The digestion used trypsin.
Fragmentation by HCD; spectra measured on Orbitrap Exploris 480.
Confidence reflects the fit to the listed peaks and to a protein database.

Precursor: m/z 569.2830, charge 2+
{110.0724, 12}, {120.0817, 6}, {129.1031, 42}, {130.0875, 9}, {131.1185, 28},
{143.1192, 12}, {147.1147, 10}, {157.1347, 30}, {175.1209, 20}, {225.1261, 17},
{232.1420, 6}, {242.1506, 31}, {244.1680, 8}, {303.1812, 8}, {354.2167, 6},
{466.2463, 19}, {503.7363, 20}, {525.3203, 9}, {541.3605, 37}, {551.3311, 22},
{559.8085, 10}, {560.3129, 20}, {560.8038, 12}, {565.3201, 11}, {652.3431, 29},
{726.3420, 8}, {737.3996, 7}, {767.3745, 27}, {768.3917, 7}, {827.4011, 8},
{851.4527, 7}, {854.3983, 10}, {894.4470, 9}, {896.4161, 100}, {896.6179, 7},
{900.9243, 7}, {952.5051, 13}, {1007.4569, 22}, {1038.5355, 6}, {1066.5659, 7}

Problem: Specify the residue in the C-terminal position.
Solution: R, arginine.

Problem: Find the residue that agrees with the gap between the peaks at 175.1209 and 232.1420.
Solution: The gap comes to 57.0211. The residue that fits is glycine (G), residue mass 57.0215.

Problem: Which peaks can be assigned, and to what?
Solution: y(1) 175.1209, y(2) 232.1420, y(3) 303.1812, y(4) 466.2463, y(5) 565.3201, y(6) 652.3431, y(7) 767.3745, y(8) 896.4161, b(2) 242.1506, y(9)-NH3 1007.4569, y(9)-H2O(2+) 503.7363, b(2)-NH3 225.1261

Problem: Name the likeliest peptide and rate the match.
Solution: {"LQEDSVYAGR": "99%"}

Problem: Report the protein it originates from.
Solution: CoB--CoM heterodisulfide reductase subunit B 1 (DEACI_0471, A0A8S0WE42), residues 92 to 101.

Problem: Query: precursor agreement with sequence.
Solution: The error is +4.6 ppm relative to the theoretical m/z of 569.2804.

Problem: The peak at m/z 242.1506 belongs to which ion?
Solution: m/z 242.1506, ion b(2), the first 2 residues (LQ), charge 1+.

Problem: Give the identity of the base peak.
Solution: The signal at m/z 896.4161 corresponds to y(8), namely the last 8 residues (EDSVYAGR), charge 1+.